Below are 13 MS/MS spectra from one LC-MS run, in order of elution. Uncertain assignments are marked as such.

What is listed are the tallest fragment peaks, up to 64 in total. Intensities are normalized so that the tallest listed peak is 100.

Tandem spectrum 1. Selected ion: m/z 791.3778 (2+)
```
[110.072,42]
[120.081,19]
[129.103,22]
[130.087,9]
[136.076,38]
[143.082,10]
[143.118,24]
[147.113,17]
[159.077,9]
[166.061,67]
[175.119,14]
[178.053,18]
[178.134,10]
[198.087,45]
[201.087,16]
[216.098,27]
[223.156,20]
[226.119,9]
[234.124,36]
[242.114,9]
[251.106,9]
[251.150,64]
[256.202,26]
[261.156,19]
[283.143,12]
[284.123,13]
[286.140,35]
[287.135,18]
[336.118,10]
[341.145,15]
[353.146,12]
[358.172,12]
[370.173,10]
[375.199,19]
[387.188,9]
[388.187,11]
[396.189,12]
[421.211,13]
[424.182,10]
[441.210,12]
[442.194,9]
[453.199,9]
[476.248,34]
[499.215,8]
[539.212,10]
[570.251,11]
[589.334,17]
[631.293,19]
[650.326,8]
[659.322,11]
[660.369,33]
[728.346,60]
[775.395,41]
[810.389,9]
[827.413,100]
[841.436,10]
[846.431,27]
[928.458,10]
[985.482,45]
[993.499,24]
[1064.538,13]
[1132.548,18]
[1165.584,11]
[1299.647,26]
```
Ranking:
#1 LGDYFGTPAGNANQR via the M+1 peak [confident, 99%]
Modifications: none | Monoisotopic mass: 1579.7379 Da | Bonds covered: 7 of 14 | Measured neutral mass: 1580.741 Da (M+1 peak)
Marked peaks: 120.08 is imm F | 136.08 is imm Y | 143.12 is a2 | 175.12 is y1 | 226.12 is int PAG | 286.14 is b3 | 336.12 is int GDY | 659.32 is y6 | 810.39 is y8-NH3 | 827.41 is y8 | 928.46 is y9 | 985.48 is y10 | 1132.55 is y11

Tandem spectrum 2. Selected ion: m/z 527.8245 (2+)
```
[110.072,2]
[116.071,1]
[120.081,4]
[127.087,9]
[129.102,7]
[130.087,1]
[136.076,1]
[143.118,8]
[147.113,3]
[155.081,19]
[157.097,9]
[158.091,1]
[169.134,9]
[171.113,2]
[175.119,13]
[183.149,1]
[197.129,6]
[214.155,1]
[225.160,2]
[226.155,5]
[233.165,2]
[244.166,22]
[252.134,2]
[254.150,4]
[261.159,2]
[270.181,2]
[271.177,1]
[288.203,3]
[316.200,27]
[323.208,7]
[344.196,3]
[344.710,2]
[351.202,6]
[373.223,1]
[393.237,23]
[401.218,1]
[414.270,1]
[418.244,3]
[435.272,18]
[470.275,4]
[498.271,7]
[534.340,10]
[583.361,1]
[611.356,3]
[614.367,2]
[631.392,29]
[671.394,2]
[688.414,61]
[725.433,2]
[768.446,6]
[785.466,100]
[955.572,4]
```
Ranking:
#1 VGIPGPVFIR [confident, 99%]
Modifications: none | Monoisotopic mass: 1053.6335 Da | Precursor error: +0.9 ppm | Bonds covered: 9 of 9 | Measured neutral mass: 1053.634 Da
Marked peaks: 120.08 is imm F | 127.09 is int PG-CO | 129.10 is a2 | 143.12 is int GI-CO | 155.08 is int PG | 157.10 is b2 | 158.09 is y1-NH3 | 169.13 is int PV-CO | 171.11 is int GI | 175.12 is y1 | 197.13 is int PV | 233.17 is int FI-CO | 252.13 is int PGP | 254.15 is int GPV | 261.16 is int FI | 270.18 is b3 | 271.18 is y2-NH3 | 288.20 is y2 | 316.20 is y5++ | 344.20 is int PVF | 344.71 is y6++ | 351.20 is int PGPV | 393.24 is y7++ | 401.22 is int GPVF | 418.24 is y3-NH3 | 435.27 is y3 | 498.27 is int PGPVF | 534.34 is y4 | 611.36 is int PGPVFI | 614.37 is y5-NH3 | 631.39 is y5 | 688.41 is y6 | 768.45 is y7-NH3 | 785.47 is y7 | 955.57 is y9

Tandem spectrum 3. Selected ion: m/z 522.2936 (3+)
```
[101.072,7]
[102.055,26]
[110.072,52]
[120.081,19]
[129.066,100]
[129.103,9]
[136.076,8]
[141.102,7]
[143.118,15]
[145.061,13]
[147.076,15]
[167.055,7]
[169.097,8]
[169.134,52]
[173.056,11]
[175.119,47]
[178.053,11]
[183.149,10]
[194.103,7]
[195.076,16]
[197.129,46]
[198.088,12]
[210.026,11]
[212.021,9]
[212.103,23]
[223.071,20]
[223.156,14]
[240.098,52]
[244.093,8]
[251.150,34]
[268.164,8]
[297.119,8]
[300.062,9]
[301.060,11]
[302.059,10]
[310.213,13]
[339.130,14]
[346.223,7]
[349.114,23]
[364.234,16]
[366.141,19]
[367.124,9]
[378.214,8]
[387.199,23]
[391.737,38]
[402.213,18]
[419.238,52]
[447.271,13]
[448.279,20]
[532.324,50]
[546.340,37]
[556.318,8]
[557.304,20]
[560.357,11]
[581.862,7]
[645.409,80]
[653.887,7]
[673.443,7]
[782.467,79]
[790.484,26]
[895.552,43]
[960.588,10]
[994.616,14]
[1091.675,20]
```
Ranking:
#1 EQGSAPVLHLLPFR via the M+1 peak [confident, 99%]
Modifications: none | Monoisotopic mass: 1562.8569 Da | Bonds covered: 10 of 13 | Measured neutral mass: 1563.859 Da (M+1 peak)
Marked peaks: 101.07 is imm Q | 102.06 is a1 | 110.07 is imm H | 120.08 is imm F | 141.10 is int AP-CO | 145.06 is int GS | 169.10 is int AP | 169.13 is int PV-CO | 175.12 is y1 | 197.13 is int PV | 223.16 is int LH-CO | 240.10 is b2-H2O | 251.15 is int LH | 268.16 is int APV | 297.12 is b3-H2O | 310.21 is int PVL | 364.23 is int LHL | 391.74 is y6++ | 402.21 is y3-NH3 | 419.24 is y3 | 447.27 is int PVLH | 448.28 is y7++ | 532.32 is y4 | 546.34 is y9++ | 560.36 is int PVLHL | 581.86 is y10++ | 645.41 is y5 | 653.89 is y12++ | 673.44 is int PVLHLL | 782.47 is y6 | 895.55 is y7 | 994.62 is y8 | 1091.68 is y9

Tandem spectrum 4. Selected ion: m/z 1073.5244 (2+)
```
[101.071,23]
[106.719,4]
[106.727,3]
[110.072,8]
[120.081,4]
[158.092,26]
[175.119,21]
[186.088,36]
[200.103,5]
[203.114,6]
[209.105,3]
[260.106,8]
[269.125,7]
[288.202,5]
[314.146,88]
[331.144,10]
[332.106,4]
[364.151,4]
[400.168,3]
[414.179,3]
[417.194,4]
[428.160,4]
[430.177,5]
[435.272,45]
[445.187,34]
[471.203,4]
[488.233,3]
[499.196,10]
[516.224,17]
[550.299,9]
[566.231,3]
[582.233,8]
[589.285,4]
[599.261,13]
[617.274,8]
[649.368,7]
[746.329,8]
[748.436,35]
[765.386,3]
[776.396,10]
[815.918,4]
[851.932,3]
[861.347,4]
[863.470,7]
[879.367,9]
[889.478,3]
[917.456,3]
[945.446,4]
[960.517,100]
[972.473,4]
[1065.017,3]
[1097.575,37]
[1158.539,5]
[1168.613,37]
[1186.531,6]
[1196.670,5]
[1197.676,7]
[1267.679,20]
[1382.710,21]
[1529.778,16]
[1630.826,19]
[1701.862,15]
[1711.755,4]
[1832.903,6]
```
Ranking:
#1 [Carbamidomethyl]-GAQMATFDVAHPDVVDFIR [leaning, 70%]
Measured neutral mass: 2145.034 Da
Marked peaks: 101.07 is imm Q | 110.07 is imm H | 120.08 is imm F | 158.09 is a2 | 175.12 is y1 | 186.09 is b2 | 200.10 is int AQ | 209.11 is int AH | 260.11 is int QM | 288.20 is y2 | 314.15 is b3 | 331.14 is int AQM | 364.15 is int TFD | 417.19 is a4 | 428.16 is b4-NH3 | 435.27 is y3 | 445.19 is b4 | 488.23 is a5 | 499.20 is b5-NH3 | 516.22 is b5 | 550.30 is y4 | 599.26 is b6-H2O | 617.27 is b6 | 649.37 is y5 | 746.33 is b7-H2O | 748.44 is y6 | 765.39 is y13++ | 815.92 is y14++ | 863.47 is y7 | 879.37 is b8 | 960.52 is y8 | 972.47 is y17-NH3++ | 1065.02 is parent-NH3++ | 1097.58 is y9 | 1158.54 is a11 | 1168.61 is y10 | 1186.53 is b11 | 1267.68 is y11 | 1382.71 is y12 | 1529.78 is y13 | 1630.83 is y14 | 1701.86 is y15 | 1832.90 is y16

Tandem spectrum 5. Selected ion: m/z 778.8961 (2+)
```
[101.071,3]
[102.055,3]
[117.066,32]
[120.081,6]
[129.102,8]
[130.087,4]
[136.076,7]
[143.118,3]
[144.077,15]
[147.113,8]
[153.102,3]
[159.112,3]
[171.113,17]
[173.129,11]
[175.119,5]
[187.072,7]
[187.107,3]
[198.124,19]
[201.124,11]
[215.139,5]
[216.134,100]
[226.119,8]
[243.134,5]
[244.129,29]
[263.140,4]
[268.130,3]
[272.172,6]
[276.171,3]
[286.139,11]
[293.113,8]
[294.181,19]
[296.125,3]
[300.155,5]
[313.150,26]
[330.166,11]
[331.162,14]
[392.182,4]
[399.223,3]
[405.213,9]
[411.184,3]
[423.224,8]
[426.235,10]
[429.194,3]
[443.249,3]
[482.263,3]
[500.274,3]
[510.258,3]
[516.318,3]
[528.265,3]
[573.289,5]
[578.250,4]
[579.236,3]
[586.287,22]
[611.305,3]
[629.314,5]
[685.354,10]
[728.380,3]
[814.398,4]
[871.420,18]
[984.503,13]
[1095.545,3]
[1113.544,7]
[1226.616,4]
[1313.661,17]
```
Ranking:
#1 [Carbamidomethyl]-SVSLELGEVYEFK [leaning, 70%]
Measured neutral mass: 1555.778 Da
Marked peaks: 102.06 is imm E | 117.07 is a1 | 120.08 is imm F | 129.10 is y1-H2O | 130.09 is y1-NH3 | 136.08 is imm Y | 143.12 is int LG-CO | 147.11 is y1 | 159.11 is int VS-CO | 171.11 is int LG | 173.13 is int SL-CO | 187.07 is int GE | 187.11 is int VS | 201.12 is int SL | 215.14 is int LE-CO | 216.13 is a2 | 226.12 is b2-H2O | 243.13 is int LE | 244.13 is b2 | 263.14 is int VY | 268.13 is int GEV-H2O | 276.17 is y2-H2O | 286.14 is int GEV | 293.11 is int YE | 294.18 is y2 | 300.16 is int ELG | 313.15 is b3-H2O | 330.17 is int SLE | 331.16 is b3 | 392.18 is int EVY | 399.22 is int LGEV | 405.21 is y3-H2O | 423.22 is y3 | 426.24 is b4-H2O | 443.25 is int SLEL | 573.29 is b5 | 586.29 is y4 | 685.35 is y5 | 814.40 is y6 | 871.42 is y7 | 984.50 is y8 | 1095.55 is y9-H2O | 1113.54 is y9 | 1313.66 is y11

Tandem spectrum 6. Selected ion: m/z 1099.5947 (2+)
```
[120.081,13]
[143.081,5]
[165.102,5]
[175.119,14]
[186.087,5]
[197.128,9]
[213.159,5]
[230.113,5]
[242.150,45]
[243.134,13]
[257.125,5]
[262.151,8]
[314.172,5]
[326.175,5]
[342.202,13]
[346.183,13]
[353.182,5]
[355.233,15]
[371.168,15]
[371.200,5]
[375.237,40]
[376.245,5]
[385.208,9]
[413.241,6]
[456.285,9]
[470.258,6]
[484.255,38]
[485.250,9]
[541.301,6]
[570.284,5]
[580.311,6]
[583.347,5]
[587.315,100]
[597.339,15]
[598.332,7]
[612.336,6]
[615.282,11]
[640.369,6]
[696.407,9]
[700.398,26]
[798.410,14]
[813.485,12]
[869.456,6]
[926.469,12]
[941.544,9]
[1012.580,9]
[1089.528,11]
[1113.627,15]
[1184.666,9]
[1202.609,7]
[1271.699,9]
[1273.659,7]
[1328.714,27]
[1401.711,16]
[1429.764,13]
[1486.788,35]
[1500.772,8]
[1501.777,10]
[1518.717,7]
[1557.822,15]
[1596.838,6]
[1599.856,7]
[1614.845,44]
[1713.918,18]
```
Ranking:
#1 AAVLEVGAGTGSATAQLLPDLSR via the M+1 peak [confident, 99%]
Modifications: none | Monoisotopic mass: 2196.1750 Da | Bonds covered: 20 of 22 | Measured neutral mass: 2197.175 Da (M+1 peak)
Marked peaks: 143.08 is b2 | 175.12 is y1 | 186.09 is int GAG | 213.16 is int VL | 230.11 is int AGT | 242.15 is b3 | 243.13 is int LE | 262.15 is y2 | 342.20 is int VLE | 355.23 is b4 | 375.24 is y3 | 413.24 is int AVLE | 570.28 is y5-NH3 | 583.35 is b6 | 587.32 is y5 | 640.37 is b7 | 700.40 is y6 | 813.49 is y7 | 941.54 is y8 | 1012.58 is y9 | 1113.63 is y10 | 1184.67 is y11 | 1271.70 is y12 | 1328.71 is y13 | 1429.76 is y14 | 1486.79 is y15 | 1557.82 is y16 | 1596.84 is y17-H2O | 1614.85 is y17 | 1713.92 is y18

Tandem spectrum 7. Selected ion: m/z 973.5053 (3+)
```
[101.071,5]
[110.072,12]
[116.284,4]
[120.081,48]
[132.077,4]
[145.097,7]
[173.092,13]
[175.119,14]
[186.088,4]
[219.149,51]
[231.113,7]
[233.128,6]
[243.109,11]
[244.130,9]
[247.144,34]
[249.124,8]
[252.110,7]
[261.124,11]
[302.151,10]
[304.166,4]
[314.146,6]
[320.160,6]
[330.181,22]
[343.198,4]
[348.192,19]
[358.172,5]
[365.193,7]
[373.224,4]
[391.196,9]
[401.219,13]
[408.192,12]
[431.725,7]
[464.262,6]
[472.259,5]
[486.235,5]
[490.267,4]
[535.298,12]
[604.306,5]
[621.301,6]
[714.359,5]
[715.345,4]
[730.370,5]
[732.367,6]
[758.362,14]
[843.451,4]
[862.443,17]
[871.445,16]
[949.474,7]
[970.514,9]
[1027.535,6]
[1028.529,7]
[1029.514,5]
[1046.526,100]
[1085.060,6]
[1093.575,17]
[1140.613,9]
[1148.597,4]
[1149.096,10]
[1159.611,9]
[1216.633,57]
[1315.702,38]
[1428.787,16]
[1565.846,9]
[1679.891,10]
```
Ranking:
#1 VFTAANQPYFVNHLVGLPSPTENFVR via the M+1 peak [confident, 99%]
Modifications: none | Monoisotopic mass: 2916.4923 Da | Bonds covered: 16 of 25 | Measured neutral mass: 2917.494 Da (M+1 peak)
Marked peaks: 101.07 is imm Q | 110.07 is imm H | 120.08 is imm F | 145.10 is int TA-CO | 173.09 is int TA | 175.12 is y1 | 186.09 is int AN | 219.15 is a2 | 231.11 is int FT-H2O | 233.13 is int PY-CO | 243.11 is int NQ | 244.13 is int TAA | 247.14 is b2 | 249.12 is int FT | 252.11 is int NH | 261.12 is int PY | 302.15 is int FTA-H2O | 314.15 is int ANQ | 320.16 is int FTA | 330.18 is b3-H2O | 348.19 is b3 | 358.17 is int TAAN | 365.19 is int NHL | 391.20 is int FTAA | 401.22 is b4-H2O | 408.19 is int PYF | 431.73 is y7++ | 464.26 is int VNHL | 472.26 is b5-H2O | 490.27 is b5 | 535.30 is y4 | 604.31 is b6 | 621.30 is int PYFVN | 714.36 is b7-H2O | 715.35 is b7-NH3 | 732.37 is b7 | 758.36 is int PYFVNH | 862.44 is y7 | 871.45 is b16-NH3++ | 949.47 is y8 | 1028.53 is b19++ | 1046.53 is y9 | 1085.06 is y19-NH3++ | 1093.58 is y19++ | 1148.60 is y20-H2O++ | 1149.10 is y20-NH3++ | 1159.61 is y10 | 1216.63 is y11 | 1315.70 is y12 | 1428.79 is y13 | 1565.85 is y14 | 1679.89 is y15

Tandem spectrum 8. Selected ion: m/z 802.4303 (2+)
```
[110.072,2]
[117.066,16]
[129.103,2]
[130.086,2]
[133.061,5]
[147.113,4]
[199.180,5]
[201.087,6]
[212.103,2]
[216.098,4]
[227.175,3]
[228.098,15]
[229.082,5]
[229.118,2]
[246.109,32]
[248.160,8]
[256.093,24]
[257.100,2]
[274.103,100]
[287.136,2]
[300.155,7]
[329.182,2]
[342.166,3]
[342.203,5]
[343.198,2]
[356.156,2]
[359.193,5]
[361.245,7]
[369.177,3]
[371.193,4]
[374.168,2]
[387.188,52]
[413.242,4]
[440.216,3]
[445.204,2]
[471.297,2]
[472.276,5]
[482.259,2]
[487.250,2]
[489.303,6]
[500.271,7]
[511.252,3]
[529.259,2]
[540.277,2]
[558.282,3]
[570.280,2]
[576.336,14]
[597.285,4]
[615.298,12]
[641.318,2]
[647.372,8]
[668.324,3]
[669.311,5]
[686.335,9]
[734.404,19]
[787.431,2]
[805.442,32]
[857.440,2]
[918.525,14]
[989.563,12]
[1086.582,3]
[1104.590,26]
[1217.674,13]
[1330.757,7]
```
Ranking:
#1 [Carbamidomethyl]-SELIDAIASASQLTK [leaning, 65%]
#2 SE[Carbamidomethyl]LIDAIASASQLTK [doubtful, 5%]
Measured neutral mass: 1602.846 Da
Marked peaks (first sequence): 117.07 is a1 | 129.10 is y1-H2O | 130.09 is y1-NH3 | 147.11 is y1 | 199.18 is int LI-CO | 216.10 is int SQ | 227.18 is int LI | 229.12 is int ID | 246.11 is a2 | 248.16 is y2 | 256.09 is b2-H2O | 274.10 is b2 | 287.14 is int ASQ | 300.16 is int IDA | 329.18 is int SQL | 342.20 is int LID | 343.20 is int QLT | 359.19 is a3 | 361.25 is y3 | 369.18 is b3-H2O | 371.19 is int DAIA | 374.17 is int SASQ | 387.19 is b3 | 413.24 is int LIDA | 471.30 is y4-H2O | 472.28 is y4-NH3 | 482.26 is b4-H2O | 489.30 is y4 | 500.27 is b4 | 576.34 is y5 | 597.29 is b5-H2O | 615.30 is b5 | 647.37 is y6 | 668.32 is b6-H2O | 686.34 is b6 | 734.40 is y7 | 787.43 is y8-H2O | 805.44 is y8 | 918.53 is y9 | 989.56 is y10 | 1086.58 is y11-H2O | 1104.59 is y11 | 1217.67 is y12 | 1330.76 is y13

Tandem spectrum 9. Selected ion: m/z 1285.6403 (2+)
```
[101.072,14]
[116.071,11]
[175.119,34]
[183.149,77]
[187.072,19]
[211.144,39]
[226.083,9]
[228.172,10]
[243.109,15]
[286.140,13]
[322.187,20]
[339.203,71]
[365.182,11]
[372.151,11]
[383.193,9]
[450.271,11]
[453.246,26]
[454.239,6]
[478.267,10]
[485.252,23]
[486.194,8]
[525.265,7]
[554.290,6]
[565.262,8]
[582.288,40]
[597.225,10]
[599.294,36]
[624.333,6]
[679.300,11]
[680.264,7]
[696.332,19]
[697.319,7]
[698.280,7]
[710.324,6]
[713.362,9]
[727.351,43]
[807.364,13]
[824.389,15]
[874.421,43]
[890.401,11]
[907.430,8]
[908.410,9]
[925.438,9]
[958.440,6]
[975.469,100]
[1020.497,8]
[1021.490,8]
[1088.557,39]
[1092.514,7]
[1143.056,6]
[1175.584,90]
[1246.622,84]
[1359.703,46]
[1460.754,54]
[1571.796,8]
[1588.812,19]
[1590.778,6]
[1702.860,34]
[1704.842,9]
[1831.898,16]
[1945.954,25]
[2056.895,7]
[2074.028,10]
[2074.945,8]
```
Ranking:
#1 EGVPIQNENQTLASITFQNYFR via the M+1 peak [confident, 99%]
Modifications: none | Monoisotopic mass: 2568.2609 Da | Bonds covered: 19 of 21 | Measured neutral mass: 2569.266 Da (M+1 peak)
Marked peaks: 101.07 is imm Q | 175.12 is y1 | 183.15 is int PI-CO | 187.07 is b2 | 211.14 is int PI | 243.11 is int QN | 286.14 is b3 | 322.19 is y2 | 339.20 is int PIQ | 365.18 is b4-H2O | 372.15 is int QNE | 383.19 is b4 | 453.25 is int PIQN | 478.27 is b5-H2O | 485.25 is y3 | 486.19 is int QNEN | 582.29 is int PIQNE | 599.29 is y4 | 624.33 is b6 | 696.33 is int PIQNEN | 710.32 is y5-NH3 | 727.35 is y5 | 874.42 is y6 | 958.44 is y7-NH3 | 975.47 is y7 | 1088.56 is y8 | 1175.58 is y9 | 1246.62 is y10 | 1359.70 is y11 | 1460.75 is y12 | 1571.80 is y13-NH3 | 1588.81 is y13 | 1702.86 is y14 | 1831.90 is y15 | 1945.95 is y16

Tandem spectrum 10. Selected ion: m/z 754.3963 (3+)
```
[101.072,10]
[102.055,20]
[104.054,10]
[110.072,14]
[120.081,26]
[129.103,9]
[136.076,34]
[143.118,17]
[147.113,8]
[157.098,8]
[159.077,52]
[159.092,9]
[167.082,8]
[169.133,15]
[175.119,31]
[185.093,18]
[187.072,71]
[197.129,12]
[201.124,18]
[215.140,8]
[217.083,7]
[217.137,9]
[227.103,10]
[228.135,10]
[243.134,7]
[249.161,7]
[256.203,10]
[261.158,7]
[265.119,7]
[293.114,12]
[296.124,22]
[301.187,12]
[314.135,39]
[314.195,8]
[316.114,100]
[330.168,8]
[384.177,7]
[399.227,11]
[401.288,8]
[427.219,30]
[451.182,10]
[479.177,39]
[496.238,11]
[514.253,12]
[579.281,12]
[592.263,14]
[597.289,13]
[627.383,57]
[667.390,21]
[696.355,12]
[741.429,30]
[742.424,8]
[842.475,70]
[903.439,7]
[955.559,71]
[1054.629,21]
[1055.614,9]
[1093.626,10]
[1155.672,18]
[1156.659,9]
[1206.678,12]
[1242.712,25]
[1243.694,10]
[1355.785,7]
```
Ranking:
#1 DAEYIPSELSTVITNPELLR via the M+1 peak [confident, 99%]
Modifications: none | Monoisotopic mass: 2259.1634 Da | Bonds covered: 14 of 19 | Measured neutral mass: 2260.167 Da (M+1 peak)
Marked peaks: 102.06 is imm E | 136.08 is imm Y | 157.10 is int PS-CO | 159.08 is a2 | 167.08 is int PS-H2O | 175.12 is y1 | 185.09 is int PS | 187.07 is b2 | 197.13 is int IT-H2O | 201.12 is int LS | 215.14 is int IT | 217.08 is int SE | 227.10 is int PE | 243.13 is int EL | 265.12 is int EY-CO | 293.11 is int EY | 296.12 is int PSE-H2O | 314.14 is int PSE | 314.20 is y5++ | 316.11 is b3 | 330.17 is int SEL | 401.29 is y3 | 427.22 is int IPSE | 451.18 is a4 | 479.18 is b4 | 514.25 is int PSELS | 592.26 is b5 | 627.38 is y5 | 741.43 is y6 | 842.48 is y7 | 955.56 is y8 | 1054.63 is y9 | 1155.67 is y10 | 1242.71 is y11 | 1355.79 is y12

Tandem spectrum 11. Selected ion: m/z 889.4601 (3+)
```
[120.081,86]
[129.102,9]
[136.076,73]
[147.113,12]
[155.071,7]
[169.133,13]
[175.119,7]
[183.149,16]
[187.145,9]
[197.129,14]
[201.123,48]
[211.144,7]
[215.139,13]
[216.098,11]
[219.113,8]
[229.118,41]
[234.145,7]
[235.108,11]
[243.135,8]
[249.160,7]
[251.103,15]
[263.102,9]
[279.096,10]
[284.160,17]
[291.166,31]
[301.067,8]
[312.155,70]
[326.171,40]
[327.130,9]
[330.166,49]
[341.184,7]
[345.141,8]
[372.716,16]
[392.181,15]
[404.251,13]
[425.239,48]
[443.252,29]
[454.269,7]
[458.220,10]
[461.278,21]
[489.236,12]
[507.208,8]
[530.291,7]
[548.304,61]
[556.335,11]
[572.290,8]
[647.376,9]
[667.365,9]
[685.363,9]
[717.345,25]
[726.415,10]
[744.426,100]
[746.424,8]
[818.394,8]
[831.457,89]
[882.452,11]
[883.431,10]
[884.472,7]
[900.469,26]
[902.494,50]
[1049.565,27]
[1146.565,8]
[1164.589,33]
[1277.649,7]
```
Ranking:
#1 DLTILENTPIDYLDFASPVSGLGSK via the M+1 peak [confident, 99%]
Modifications: none | Monoisotopic mass: 2664.3534 Da | Bonds covered: 16 of 24 | Measured neutral mass: 2665.358 Da (M+1 peak)
Marked peaks: 120.08 is imm F | 129.10 is y1-H2O | 136.08 is imm Y | 147.11 is y1 | 169.13 is int PV-CO | 183.15 is int PI-CO | 187.15 is int LT-CO | 197.13 is int PV | 201.12 is a2 | 211.14 is int PI | 215.14 is int LT | 216.10 is int NT | 219.11 is int FA | 229.12 is b2 | 234.15 is y2 | 235.11 is int DF-CO | 243.14 is int LE | 251.10 is int DY-CO | 263.10 is int DF | 279.10 is int DY | 284.16 is int SPV | 291.17 is y3 | 312.16 is b3-H2O | 326.17 is int PID | 327.13 is int ENT-H2O | 330.17 is b3 | 341.18 is int PVSG | 345.14 is int ENT | 372.72 is y8++ | 392.18 is int IDY | 404.25 is y4 | 425.24 is b4-H2O | 443.25 is b4 | 454.27 is int PVSGL | 489.24 is int PIDY | 507.21 is int DYLD | 530.29 is y6-H2O | 548.30 is y6 | 556.34 is b5 | 647.38 is y7 | 667.37 is b6-H2O | 717.35 is int PIDYLD | 726.42 is y8-H2O | 744.43 is y8 | 831.46 is y9 | 882.45 is b8-H2O | 900.47 is b8 | 902.49 is y10 | 1049.57 is y11 | 1164.59 is y12

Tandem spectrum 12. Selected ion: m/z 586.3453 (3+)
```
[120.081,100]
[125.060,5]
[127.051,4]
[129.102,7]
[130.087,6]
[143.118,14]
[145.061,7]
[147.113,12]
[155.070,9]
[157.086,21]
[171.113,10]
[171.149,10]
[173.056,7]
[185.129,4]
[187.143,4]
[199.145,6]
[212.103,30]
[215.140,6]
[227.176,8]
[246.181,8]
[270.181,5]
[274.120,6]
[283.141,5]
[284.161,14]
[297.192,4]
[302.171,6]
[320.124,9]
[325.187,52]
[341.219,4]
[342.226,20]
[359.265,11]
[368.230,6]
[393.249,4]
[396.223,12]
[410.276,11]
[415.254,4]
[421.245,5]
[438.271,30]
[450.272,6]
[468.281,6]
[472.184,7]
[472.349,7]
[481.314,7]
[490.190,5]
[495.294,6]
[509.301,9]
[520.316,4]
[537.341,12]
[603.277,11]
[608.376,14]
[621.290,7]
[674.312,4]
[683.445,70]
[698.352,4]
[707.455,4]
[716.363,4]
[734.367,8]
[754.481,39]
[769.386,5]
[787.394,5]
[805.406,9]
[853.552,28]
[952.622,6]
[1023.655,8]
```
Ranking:
#1 DGFSTLLAVVAPNLLVK [confident, 99%]
Modifications: none | Monoisotopic mass: 1756.0135 Da | Precursor error: +0.3 ppm | Bonds covered: 12 of 16 | Measured neutral mass: 1756.014 Da
Marked peaks: 120.08 is imm F | 129.10 is y1-H2O | 130.09 is y1-NH3 | 143.12 is int AV-CO | 145.06 is a2 | 147.11 is y1 | 171.11 is int AV | 171.15 is int VV-CO | 173.06 is b2 | 185.13 is int LA | 187.14 is int TL-CO | 199.15 is int VV | 212.10 is int PN | 215.14 is int TL | 227.18 is int LL | 246.18 is y2 | 270.18 is int AVV | 283.14 is int APN | 284.16 is int STL-H2O | 302.17 is int STL | 320.12 is b3 | 325.19 is int PNL | 341.22 is int NLL | 342.23 is y6++ | 359.27 is y3 | 396.22 is int APNL | 415.25 is int STLL | 438.27 is int PNLL | 472.35 is y4 | 490.19 is b5-H2O | 537.34 is int PNLLV | 603.28 is b6-H2O | 621.29 is b6 | 683.45 is y6 | 716.36 is b7-H2O | 734.37 is b7 | 754.48 is y7 | 787.39 is b8-H2O | 805.41 is b8 | 853.55 is y8 | 952.62 is y9 | 1023.66 is y10

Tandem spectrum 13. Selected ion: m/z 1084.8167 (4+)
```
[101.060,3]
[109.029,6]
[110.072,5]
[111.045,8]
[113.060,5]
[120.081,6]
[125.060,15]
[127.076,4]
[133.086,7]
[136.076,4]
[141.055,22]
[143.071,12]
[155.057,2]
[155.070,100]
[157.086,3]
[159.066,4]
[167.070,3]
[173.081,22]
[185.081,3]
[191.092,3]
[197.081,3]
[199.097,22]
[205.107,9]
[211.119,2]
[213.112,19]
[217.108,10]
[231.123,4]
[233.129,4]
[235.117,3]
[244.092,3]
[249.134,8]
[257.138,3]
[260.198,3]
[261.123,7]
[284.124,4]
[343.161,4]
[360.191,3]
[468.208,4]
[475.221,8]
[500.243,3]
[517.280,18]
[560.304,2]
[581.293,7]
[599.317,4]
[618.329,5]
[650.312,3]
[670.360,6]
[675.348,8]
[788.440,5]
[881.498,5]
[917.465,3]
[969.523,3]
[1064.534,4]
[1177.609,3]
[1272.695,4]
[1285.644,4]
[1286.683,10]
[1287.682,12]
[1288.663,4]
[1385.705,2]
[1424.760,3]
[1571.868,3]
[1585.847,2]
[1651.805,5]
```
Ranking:
#1 ARPLIQMALDSLDFDQTVALADKVAPYVDIFEIGTPC[Carbamidomethyl]IK via the M+2 peak [fairly confident, 85%]
Modifications: carbamidomethylation on C37 | Monoisotopic mass: 4333.2378 Da | Bonds covered: 10 of 38 | Measured neutral mass: 4335.238 Da (M+2 peak)
Marked peaks: 120.08 is imm F | 136.08 is imm Y | 211.12 is b2-NH3 | 260.20 is y2 | 517.28 is y4 | 618.33 is y5 | 675.35 is y6 | 788.44 is y7 | 881.50 is b8 | 917.47 is y8 | 1064.53 is y9 | 1177.61 is y10 | 1424.76 is b13

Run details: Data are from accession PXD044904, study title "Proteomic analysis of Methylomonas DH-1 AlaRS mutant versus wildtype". Source species: Methylomonas sp. Conditions of this sample: strain: DH-1; material: cells; medium: nitrate mineral salts medium with 20% methane. Digestion protease: trypsin. The instrument in this experiment was Q Exactive Plus; ions were fragmented by HCD.